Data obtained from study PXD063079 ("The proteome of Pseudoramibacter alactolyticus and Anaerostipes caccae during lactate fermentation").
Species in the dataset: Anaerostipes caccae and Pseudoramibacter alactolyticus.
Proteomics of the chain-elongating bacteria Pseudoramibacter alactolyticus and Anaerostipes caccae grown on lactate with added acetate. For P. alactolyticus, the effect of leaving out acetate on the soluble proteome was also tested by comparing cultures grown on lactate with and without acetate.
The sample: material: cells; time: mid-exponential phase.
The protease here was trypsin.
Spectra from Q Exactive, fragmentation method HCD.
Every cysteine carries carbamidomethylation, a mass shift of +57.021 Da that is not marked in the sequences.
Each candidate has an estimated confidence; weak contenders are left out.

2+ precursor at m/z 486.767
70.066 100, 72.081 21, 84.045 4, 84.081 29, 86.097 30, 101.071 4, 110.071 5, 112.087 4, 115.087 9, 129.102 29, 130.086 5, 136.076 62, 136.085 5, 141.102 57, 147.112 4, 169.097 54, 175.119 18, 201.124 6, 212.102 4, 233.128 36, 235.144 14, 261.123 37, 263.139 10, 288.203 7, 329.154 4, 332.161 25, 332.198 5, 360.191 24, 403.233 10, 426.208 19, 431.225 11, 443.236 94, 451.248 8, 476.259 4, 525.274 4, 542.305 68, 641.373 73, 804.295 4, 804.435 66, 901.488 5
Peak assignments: 70.066: imm(P), 72.081: imm(V), 112.087: imm(R-NH3), 136.076: imm(Y), 141.102: a2, 169.097: b2, 175.119: y1, 212.102: internal PN, 233.128: internal PY-CO, 261.123: internal PY, 263.139: y5-NH3²⁺, 329.154: y3-NH3, 332.161: b3, 360.191: internal PYV, 403.233: a4, 426.208: y4-NH3, 431.225: b4, 443.236: y4, 451.248: y8²⁺, 525.274: y5-NH3, 542.305: y5, 641.373: y6, 804.435: y7, 901.488: y8
Assignment: APYVVPNGR (confident, 99%)
Modified residues: none | Theoretical neutral mass: 971.5189 Da | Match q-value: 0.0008 | From protein: Acetyl-CoA acetyltransferase (HMP0721_1667, E6MHW2) | Protein positions: 127-135 | Species: Pseudoramibacter alactolyticus | Neutral mass: 971.519 Da